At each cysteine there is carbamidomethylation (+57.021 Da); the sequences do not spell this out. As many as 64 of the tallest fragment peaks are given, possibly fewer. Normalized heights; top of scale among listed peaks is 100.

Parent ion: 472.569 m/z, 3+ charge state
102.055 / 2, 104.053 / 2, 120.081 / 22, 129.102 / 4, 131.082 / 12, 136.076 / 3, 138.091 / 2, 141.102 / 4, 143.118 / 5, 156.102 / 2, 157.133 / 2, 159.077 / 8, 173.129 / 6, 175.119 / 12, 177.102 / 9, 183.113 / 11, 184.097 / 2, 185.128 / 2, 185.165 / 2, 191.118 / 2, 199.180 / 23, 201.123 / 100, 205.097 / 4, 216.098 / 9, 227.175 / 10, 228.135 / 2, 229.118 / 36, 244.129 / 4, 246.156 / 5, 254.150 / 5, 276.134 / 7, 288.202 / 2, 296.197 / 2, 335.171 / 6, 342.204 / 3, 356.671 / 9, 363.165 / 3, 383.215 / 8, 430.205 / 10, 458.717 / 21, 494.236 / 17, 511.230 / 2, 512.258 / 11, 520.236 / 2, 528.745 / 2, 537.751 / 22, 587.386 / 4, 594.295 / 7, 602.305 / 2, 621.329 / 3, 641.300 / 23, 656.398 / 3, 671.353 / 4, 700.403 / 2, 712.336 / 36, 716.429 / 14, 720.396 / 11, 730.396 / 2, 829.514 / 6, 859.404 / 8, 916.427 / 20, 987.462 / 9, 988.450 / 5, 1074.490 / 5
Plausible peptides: {"DLLSAGFAEEHAR": "confident, 99%"}
Mods: none
Calculated mass: 1414.6841 Da
Intensity explained: 78%
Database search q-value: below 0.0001
Fragment assignments: 201.123 a2 | 712.336 y6 | 229.118 b2 | 641.300 y5 | 199.180 int LL-CO | 537.751 y10 2+ | 120.081 immonium F | 458.717 y8 2+ | 916.427 y8 | 494.236 y9 2+ | 175.119 y1 | 131.082 int SA-CO | 512.258 y4 | 227.175 int LL | 430.205 y7 2+ | 216.098 int SAG | 177.102 int GF-CO | 987.462 y9 | 356.671 y6 2+ | 383.215 y3 | 159.077 int SA | 859.404 y7 | 594.295 y11 2+ | 276.134 int AGF | 1074.490 y10 | 246.156 y2 | 205.097 int GF | 342.204 b3 | 363.165 int SAGF | 102.055 immonium E | 528.745 y10-H2O 2+

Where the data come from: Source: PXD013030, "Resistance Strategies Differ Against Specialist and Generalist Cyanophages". Sample details: organism: Synechococcus; treatment: uninfected. The protease here was trypsin. The peptide ions were fragmented by HCD; the mass spectrometer was Q Exactive.